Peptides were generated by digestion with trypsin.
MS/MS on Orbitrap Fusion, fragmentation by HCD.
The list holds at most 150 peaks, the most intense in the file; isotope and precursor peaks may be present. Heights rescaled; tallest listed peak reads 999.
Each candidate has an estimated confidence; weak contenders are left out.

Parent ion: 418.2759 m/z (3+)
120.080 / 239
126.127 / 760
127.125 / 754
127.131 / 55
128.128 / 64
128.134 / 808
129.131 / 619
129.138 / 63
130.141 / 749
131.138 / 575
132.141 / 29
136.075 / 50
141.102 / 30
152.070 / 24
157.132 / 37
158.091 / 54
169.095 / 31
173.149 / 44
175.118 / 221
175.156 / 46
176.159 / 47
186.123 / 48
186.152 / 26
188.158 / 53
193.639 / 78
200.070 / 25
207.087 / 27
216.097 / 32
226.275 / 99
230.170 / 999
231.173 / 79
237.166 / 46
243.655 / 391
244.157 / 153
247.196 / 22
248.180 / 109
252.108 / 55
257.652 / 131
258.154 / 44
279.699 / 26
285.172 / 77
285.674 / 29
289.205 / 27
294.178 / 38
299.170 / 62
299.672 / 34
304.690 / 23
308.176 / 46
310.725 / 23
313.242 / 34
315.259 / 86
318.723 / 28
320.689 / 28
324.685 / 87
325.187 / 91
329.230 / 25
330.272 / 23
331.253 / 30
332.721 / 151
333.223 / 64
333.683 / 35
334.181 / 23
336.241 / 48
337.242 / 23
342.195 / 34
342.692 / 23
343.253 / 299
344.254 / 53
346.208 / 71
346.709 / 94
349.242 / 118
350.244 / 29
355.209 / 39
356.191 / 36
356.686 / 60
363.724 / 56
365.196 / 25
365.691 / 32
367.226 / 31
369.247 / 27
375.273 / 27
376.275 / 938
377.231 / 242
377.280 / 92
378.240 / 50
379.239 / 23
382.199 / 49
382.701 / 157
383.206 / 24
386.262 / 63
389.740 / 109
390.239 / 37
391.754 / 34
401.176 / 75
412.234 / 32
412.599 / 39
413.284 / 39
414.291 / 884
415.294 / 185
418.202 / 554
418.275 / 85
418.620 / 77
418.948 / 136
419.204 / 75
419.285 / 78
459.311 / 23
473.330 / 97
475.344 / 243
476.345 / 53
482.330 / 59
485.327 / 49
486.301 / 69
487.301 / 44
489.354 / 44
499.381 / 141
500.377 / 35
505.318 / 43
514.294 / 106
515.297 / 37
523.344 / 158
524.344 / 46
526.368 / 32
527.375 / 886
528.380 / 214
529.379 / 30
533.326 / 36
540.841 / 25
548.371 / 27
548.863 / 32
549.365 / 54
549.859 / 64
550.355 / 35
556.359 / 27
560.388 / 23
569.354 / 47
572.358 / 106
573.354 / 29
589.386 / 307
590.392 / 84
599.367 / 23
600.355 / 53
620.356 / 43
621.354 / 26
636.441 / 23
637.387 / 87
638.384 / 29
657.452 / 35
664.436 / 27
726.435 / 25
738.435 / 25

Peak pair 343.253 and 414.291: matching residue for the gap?
That is a gap of 71.038, so it matches alanine (A) (residue mass 71.037).

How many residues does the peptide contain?
7 residues in total.

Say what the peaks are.
- 230.170: tag ion
- 376.275: y1
- 527.375: b3
- 414.291: b2
- 128.134: tag reporter
- 126.127: tag reporter
- 127.125: tag reporter
- 130.141: tag reporter
- 129.131: tag reporter
- 131.138: tag reporter
- 589.386: y3
- 343.253: b1
- 475.344: y2
- 528.380: b3 M+1
- 415.294: b2 M+1
- 332.721: b4(2+)
- 499.381: a3
- 389.740: b5(2+)
- 572.358: y3-NH3
- 377.280: y1 M+1
- 315.259: a1
- 418.275: parent(3+)
- 590.392: y3 M+1
- 231.173: tag ion M+1
- 333.223: b4(2+) M+1
- 128.128: tag reporter
- 129.138: tag reporter
- 363.724: y4(2+)
- 252.108: internal HN
- 127.131: tag reporter
- 344.254: b1 M+1
- 476.345: y2 M+1
- 412.599: parent-NH3(3+)
- 355.209: y4-NH3(2+)
- 390.239: b5(2+) M+1
- 529.379: b3 M+2
- 132.141: tag reporter M+1
- 664.436: b4
- 636.441: a4

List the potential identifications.
(tmt)-LALHNVK(tmt)
Reliability: 0.99
Competing matches: none

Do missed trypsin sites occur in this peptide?
Missed sites: 0.

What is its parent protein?
DmX-like protein 2 (DMXL2, Q8TDJ6), residues 2517 to 2523.

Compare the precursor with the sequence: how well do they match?
The error is -0.8 ppm relative to the theoretical m/z of 418.2762.

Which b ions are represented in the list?
b1, b2, b3, b4 and b5.